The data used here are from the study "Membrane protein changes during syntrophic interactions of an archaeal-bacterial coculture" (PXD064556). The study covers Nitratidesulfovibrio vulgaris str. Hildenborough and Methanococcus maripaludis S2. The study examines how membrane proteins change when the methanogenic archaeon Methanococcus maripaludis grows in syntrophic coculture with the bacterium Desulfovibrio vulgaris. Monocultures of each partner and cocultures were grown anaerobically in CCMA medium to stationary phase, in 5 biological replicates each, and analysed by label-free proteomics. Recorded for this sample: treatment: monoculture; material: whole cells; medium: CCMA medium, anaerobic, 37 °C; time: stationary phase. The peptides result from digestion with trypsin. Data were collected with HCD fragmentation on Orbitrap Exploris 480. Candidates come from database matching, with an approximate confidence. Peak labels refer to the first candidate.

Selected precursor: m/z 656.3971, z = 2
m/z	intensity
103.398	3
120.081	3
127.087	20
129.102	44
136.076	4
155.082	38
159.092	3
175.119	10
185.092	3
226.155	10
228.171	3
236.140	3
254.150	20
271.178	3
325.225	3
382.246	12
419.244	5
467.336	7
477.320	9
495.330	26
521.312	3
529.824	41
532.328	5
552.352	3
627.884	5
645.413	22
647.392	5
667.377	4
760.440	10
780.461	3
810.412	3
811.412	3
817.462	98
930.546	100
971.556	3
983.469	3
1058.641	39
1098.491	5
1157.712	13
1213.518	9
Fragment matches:
127.087 a2
155.082 b2
175.119 y1
226.155 a3
228.171 internal VK
236.140 b3-H2O
254.150 b3
271.178 y2-NH3
325.225 internal PVK
382.246 b4
419.244 y3
467.336 a5
477.320 b5-H2O
495.330 b5
521.312 y9-NH3++
529.824 y9++
532.328 y4
552.352 b6
627.884 y11++
645.413 y5
647.392 precursor-H2O++
667.377 b7
760.440 y6
780.461 b8
817.462 y7
930.546 y8
1058.641 y9
1157.712 y10
Call: GPVKLGDLIMLR
Probability correct: 99%
Modified residues: none; Chemical formula: C59H106N16O15S; Bond coverage: 10 of 11; Protein: Small ribosomal subunit protein eS28 (rps28e, Q6LZI8); Measured neutral mass: 1310.780 Da; Order taken from the database: M10-L11